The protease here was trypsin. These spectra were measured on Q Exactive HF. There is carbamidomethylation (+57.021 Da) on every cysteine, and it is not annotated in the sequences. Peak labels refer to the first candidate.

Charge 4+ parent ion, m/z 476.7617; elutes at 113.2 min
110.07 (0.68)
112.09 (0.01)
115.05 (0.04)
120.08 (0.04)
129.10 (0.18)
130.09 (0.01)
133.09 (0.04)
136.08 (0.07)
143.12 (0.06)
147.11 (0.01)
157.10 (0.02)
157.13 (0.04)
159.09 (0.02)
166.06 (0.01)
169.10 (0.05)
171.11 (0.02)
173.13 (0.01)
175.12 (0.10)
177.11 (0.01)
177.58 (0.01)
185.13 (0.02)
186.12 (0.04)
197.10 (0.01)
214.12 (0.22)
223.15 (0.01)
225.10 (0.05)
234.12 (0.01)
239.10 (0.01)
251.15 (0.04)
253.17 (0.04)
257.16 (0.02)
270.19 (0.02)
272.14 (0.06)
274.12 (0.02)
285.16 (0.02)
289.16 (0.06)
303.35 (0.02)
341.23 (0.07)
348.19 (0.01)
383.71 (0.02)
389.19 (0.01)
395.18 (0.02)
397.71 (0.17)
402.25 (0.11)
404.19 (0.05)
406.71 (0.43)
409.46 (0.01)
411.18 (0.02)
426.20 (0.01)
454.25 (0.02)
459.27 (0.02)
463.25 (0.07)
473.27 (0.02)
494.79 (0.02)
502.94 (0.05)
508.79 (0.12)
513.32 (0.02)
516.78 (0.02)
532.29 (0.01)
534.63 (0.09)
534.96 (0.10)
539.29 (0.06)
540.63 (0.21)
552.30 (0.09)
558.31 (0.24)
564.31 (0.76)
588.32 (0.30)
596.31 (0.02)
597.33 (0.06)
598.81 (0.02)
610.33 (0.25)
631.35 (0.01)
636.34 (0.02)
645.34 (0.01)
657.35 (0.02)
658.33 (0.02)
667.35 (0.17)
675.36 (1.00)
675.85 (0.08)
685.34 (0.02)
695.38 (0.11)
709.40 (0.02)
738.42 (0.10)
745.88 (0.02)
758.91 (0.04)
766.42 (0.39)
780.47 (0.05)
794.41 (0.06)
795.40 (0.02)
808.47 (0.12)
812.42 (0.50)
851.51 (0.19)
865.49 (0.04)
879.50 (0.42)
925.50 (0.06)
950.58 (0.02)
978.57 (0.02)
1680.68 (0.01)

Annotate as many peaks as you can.
175.12,y1
289.16,y2
402.25,y3
588.32,y4
675.36,y5
812.42,y6
406.71,y6^2
925.50,y7
463.25,y7^2
598.81,y10^2
675.85,y12^2
502.94,y13^3
540.63,y14^3
564.31,y15^3
597.33,y16^3
115.05,b2
214.12,b3
285.16,b4
539.29,b16^3
272.14,y2-NH3
657.35,y5-H2O
658.33,y5-NH3
794.41,y6-H2O
795.40,y6-NH3
397.71,y6-H2O^2
454.25,y7-H2O^2
532.29,y9-H2O^2
186.12,a3
257.16,a4
129.10,internal-GV-CO
143.12,internal-VA-CO
157.10,internal-GV
157.13,internal-AL-CO
171.11,internal-VA
185.13,internal-AL
197.10,internal-HS-CO
223.15,internal-IH-CO
225.10,internal-HS
251.15,internal-IH
270.19,internal-LR
274.12,internal-SW
341.23,internal-ALR
411.18,internal-HSW
426.20,internal-PGDGV
110.07,immonium H
112.09,immonium R-NH3
159.09,immonium W

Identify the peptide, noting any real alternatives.
* GGVALRPGDGVIHSWLNR [0.99]

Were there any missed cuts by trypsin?
Missed sites: 0.